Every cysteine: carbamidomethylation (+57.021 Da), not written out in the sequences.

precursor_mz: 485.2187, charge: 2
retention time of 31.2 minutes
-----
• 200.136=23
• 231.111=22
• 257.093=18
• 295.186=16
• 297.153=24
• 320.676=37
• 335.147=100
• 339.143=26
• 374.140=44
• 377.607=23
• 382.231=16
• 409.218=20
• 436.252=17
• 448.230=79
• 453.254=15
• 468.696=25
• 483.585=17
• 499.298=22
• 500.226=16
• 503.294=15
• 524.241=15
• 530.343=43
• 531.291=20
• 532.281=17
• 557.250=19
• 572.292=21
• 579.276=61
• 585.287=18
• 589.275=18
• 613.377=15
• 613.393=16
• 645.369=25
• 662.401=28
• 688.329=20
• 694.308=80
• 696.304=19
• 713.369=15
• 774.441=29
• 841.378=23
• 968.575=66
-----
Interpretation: QFDMLCR, 99%
Modifications: only the fixed ones
Formula: C40H64N12O12S2
Explained intensity: 36%
Cleavages seen: 5 of 6
Source protein: Cyclase homology domain protein (CCNA_01481, A0A0H3C870)
Residues: 195-201
Taxon: Caulobacter vibrioides
Residues whose order the peaks leave open: C6-R7
Ions assigned: 335.147 -> y2; 448.230 -> y3; 579.276 -> y4; 694.308 -> y5; 841.378 -> y6; 339.143 -> y5-NH3^2; 374.140 -> b3-NH3

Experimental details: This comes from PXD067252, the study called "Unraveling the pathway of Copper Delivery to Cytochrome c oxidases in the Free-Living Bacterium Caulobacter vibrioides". Source organism: Caulobacter vibrioides NA1000. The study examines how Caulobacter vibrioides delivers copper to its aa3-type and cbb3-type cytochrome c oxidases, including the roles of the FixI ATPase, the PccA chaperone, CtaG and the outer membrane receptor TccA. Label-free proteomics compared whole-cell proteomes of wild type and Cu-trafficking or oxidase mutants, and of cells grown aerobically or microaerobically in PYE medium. Sample details: strain: NA1000; material: whole cells. Digestion protease: trypsin. The spectra were recorded on timsTOF Pro.